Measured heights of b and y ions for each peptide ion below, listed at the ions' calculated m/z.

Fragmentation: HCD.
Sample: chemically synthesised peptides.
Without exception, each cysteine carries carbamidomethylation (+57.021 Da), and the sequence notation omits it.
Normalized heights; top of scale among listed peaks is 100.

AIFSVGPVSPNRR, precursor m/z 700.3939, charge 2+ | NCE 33
185.13:100.0 (b2) / 332.20:20.0 (b3) / 413.24:17.0 (y7++) / 419.23:21.0 (b4)
441.75:24.0 (y8++) / 491.28:13.0 (y9++) / 518.30:2.0 (b5) / 534.80:20.0 (y10++)
542.32:7.0 (y4) / 575.32:3.0 (b6) / 608.33:46.0 (y11++) / 629.35:6.0 (y5)
664.88:7.0 (y12++) / 672.37:2.0 (b7) / 825.47:14.0 (y7) / 882.49:28.0 (y8)
1068.59:7.0 (y10) / 1069.57:3.0 (b11) / 1225.67:9.0 (b12)

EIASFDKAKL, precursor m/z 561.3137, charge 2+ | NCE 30
243.13:32.0 (b2) / 260.20:10.0 (y2) / 314.17:8.0 (b3) / 361.22:5.0 (y6++)
401.20:2.0 (b4) / 404.73:17.0 (y7++) / 440.25:31.0 (y8++) / 459.33:14.0 (y4)
496.79:7.0 (y9++) / 574.36:25.0 (y5) / 721.42:35.0 (y6) / 808.46:52.0 (y7)
879.49:100.0 (y8)

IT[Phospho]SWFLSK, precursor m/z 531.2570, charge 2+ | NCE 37
147.11:33.0 (y1) / 234.14:100.0 (y2) / 295.11:9.0 (b2) / 340.69:1.0 (y5++)
347.23:81.0 (y3) / 494.30:97.0 (y4) / 680.38:40.0 (y5) / 767.41:51.0 (y6)

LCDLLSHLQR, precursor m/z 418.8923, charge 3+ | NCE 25
175.12:6.0 (y1) / 274.12:15.0 (b2) / 277.16:9.0 (y4++) / 303.18:9.0 (y2)
320.68:12.0 (y5++) / 377.22:18.0 (y6++) / 389.15:23.0 (b3) / 416.26:15.0 (y3)
420.21:1.0 (b7++) / 433.76:19.0 (y7++) / 491.28:79.0 (y8++) / 502.23:4.0 (b4)
553.32:13.0 (y4) / 571.29:100.0 (y9++) / 640.35:29.0 (y5) / 753.44:12.0 (y6)
866.52:3.0 (y7)